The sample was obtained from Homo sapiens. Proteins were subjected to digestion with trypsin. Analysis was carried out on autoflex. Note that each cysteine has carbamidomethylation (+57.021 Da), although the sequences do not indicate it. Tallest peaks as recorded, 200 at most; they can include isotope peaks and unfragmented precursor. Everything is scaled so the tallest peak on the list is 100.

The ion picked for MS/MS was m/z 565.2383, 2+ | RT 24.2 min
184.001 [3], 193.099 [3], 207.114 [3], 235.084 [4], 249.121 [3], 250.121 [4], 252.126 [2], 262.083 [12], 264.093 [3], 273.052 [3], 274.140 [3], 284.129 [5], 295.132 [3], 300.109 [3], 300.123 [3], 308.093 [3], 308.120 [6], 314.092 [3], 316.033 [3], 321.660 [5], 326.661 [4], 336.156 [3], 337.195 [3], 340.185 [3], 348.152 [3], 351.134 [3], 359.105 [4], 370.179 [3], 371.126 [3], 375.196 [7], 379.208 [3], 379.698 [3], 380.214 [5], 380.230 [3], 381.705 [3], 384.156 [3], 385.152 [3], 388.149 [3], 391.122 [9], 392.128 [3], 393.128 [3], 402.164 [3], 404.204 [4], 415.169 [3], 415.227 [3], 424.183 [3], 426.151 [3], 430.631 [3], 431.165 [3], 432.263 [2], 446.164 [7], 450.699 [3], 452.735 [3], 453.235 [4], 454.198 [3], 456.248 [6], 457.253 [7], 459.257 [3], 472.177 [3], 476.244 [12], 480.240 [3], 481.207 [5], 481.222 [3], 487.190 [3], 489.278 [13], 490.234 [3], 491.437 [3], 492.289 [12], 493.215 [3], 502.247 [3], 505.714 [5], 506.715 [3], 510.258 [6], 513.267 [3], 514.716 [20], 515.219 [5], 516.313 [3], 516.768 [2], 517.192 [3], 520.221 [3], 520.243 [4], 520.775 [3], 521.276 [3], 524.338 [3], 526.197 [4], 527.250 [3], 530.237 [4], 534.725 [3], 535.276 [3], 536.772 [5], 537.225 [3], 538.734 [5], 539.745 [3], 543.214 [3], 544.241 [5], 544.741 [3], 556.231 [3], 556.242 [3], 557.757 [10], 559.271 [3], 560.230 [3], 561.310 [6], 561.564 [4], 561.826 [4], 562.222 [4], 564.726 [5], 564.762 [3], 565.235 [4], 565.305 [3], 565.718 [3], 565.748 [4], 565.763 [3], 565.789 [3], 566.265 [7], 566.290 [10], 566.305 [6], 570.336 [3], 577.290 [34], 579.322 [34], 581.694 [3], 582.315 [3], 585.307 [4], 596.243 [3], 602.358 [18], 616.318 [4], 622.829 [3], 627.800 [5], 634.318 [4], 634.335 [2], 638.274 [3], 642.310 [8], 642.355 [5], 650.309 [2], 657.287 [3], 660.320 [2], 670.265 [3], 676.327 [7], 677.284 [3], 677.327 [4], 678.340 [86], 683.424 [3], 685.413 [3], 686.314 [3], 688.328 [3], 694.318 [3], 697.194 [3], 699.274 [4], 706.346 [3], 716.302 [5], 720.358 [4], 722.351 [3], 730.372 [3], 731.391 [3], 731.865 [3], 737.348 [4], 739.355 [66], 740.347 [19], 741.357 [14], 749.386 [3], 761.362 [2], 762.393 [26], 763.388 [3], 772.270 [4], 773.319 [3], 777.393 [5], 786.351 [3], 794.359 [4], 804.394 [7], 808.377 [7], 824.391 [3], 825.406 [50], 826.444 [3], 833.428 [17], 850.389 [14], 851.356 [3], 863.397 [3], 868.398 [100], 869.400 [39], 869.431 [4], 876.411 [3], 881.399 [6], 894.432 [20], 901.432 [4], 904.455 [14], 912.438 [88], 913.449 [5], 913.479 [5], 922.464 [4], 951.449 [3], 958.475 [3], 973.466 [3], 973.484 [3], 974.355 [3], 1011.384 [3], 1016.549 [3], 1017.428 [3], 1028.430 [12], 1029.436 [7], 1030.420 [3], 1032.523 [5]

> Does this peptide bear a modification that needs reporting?
None to report.

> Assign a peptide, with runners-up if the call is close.
TCECSIGFR
Certainty: 98%

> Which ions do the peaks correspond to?
b2 = 262.083 | y6 2+ = 370.179 | y3 = 379.208 | b3 = 391.122 | b3 M+1 = 392.128 | y4 = 492.289 | y8-H2O 2+ = 505.714 | y8 2+ = 514.716 | y8 2+ M+1 = 515.219 | prec-H2O 2+ = 556.231 | y5-H2O = 561.310 | prec 2+ = 565.235 | y5 = 579.322 | y6 = 739.355 | y7-H2O = 850.389 | y7-NH3 = 851.356 | y7 = 868.398 | y7 M+1 = 869.400 | y8-NH3 = 1011.384 | y8 = 1028.430 | y8 M+1 = 1029.436